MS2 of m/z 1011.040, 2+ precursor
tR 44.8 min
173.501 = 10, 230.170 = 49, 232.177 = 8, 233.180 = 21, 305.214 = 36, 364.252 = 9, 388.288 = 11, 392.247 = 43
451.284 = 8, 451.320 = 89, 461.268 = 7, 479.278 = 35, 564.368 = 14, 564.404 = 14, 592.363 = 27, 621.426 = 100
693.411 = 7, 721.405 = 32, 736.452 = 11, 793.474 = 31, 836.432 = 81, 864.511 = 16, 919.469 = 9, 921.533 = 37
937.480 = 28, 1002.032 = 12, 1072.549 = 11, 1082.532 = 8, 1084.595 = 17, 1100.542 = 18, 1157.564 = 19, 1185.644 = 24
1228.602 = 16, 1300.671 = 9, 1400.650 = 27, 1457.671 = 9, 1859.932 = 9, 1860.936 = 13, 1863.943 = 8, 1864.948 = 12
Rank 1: [TMTpro]-SSLEDTYGAGDGLK[TMTpro]
Match confidence: 99%
Modifications: a TMTpro tag on the N-terminus and a TMTpro tag on K14 | Backbone bonds with an ion: 13 of 13 | Taxon: Rattus norvegicus | Order taken from the database: none
Assigned peaks: 451.320 -> y1+, 564.404 -> y2+, 621.426 -> y3+, 736.452 -> y4+, 793.474 -> y5+, 864.511 -> y6+, 921.533 -> y7+, 461.268 -> y7++, 1084.595 -> y8+, 1185.644 -> y9+, 1300.671 -> y10+, 392.247 -> b1+, 479.278 -> b2+, 592.363 -> b3+, 721.405 -> b4+, 836.432 -> b5+, 937.480 -> b6+, 1100.542 -> b7+, 1157.564 -> b8+, 1228.602 -> b9+, 1400.650 -> b11+, 1457.671 -> b12+, 919.469 -> b6-H2O+, 1082.532 -> b7-H2O+, 364.252 -> a1+, 451.284 -> a2+, 564.368 -> a3+, 693.411 -> a4+, 1072.549 -> a7+, 1002.032 -> p-H2O++, 305.214 -> cleaved tag

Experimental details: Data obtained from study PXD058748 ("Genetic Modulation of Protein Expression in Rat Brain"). The sample was taken from Rattus norvegicus. Conditions of this sample: material: whole brain. Proteolysis: trypsin. Instrument: Orbitrap Fusion (fragmentation by HCD).